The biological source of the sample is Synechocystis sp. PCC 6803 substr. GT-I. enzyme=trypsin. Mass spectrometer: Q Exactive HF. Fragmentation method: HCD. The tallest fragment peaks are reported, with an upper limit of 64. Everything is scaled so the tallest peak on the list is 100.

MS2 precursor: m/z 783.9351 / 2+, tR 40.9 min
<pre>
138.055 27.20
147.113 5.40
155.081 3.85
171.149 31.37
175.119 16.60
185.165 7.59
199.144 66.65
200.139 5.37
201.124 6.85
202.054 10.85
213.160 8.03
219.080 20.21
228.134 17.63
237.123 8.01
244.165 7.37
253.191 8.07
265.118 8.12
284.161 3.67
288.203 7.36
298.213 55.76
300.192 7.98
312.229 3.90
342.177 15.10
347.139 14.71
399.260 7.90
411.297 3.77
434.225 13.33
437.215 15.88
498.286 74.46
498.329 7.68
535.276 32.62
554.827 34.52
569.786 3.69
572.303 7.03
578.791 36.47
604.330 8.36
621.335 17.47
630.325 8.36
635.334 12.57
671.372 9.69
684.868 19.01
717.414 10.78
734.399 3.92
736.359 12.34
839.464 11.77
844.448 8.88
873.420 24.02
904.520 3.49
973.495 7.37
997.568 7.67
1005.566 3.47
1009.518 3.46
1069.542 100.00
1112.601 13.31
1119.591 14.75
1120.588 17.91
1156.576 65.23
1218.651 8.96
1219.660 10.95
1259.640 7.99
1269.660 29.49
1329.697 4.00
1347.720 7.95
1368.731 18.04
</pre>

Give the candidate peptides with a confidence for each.
VVVLSPVHDAFVER, probability 99%

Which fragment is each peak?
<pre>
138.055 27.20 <?>
147.113 5.40 <?>
155.081 3.85 <?>
171.149 31.37 <a2>
175.119 16.60 <y1>
185.165 7.59 <VL-CO internal>
199.144 66.65 <b2>
200.139 5.37 <?>
201.124 6.85 <LS internal>
202.054 10.85 <?>
213.160 8.03 <VL internal>
219.080 20.21 <?>
228.134 17.63 <?>
237.123 8.01 <?>
244.165 7.37 <?>
253.191 8.07 <?>
265.118 8.12 <?>
284.161 3.67 <SPV internal>
288.203 7.36 <?>
298.213 55.76 <b3>
300.192 7.98 <VLS internal>
312.229 3.90 <VVL internal>
342.177 15.10 <?>
347.139 14.71 <?>
399.260 7.90 <VVLS internal>
411.297 3.77 <b4>
434.225 13.33 <?>
437.215 15.88 <y7++>
498.286 74.46 <?>
498.329 7.68 <b5>
535.276 32.62 <y9++>
554.827 34.52 <?>
569.786 3.69 <y10-H2O++>
572.303 7.03 <?>
578.791 36.47 <y10++>
604.330 8.36 <?>
621.335 17.47 <y5>
630.325 8.36 <?>
635.334 12.57 <y11++>
671.372 9.69 <?>
684.868 19.01 <y12++>
717.414 10.78 <?>
734.399 3.92 <y13++>
736.359 12.34 <y6>
839.464 11.77 <?>
844.448 8.88 <?>
873.420 24.02 <y7>
904.520 3.49 <?>
973.495 7.37 <?>
997.568 7.67 <?>
1005.566 3.47 <?>
1009.518 3.46 <?>
1069.542 100.00 <y9>
1112.601 13.31 <?>
1119.591 14.75 <?>
1120.588 17.91 <?>
1156.576 65.23 <y10>
1218.651 8.96 <?>
1219.660 10.95 <?>
1259.640 7.99 <?>
1269.660 29.49 <y11>
1329.697 4.00 <?>
1347.720 7.95 <?>
1368.731 18.04 <y12>
</pre>
Likely interfering peptide: AM(+15.99)QVDTSVLGLSAEK (2+), giving y1 (147.113), b2 (219.080), b3 (347.139), y4 (434.225), y6 (604.330), y7 (717.414), y11 (1119.591), y12 (1218.651)